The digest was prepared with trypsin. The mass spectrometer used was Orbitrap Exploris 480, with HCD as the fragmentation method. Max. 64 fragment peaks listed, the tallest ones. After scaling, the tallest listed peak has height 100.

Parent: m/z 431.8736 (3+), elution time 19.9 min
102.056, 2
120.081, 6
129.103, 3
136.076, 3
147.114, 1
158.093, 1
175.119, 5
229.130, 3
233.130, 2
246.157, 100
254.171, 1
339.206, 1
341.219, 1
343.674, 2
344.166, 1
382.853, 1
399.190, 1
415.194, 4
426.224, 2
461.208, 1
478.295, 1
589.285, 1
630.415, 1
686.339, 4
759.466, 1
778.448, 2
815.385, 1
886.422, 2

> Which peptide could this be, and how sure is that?
FPYAEPYNHR
Posterior probability: 99%

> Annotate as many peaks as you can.
175.119 -> y1, 426.224 -> y3, 589.285 -> y4, 686.339 -> y5, 343.674 -> y5 2+, 815.385 -> y6, 886.422 -> y7, 382.853 -> y9 3+, 158.093 -> y1-NH3, 399.190 -> y6-H2O 2+, 102.056 -> immonium E, 120.081 -> immonium F, 136.076 -> immonium Y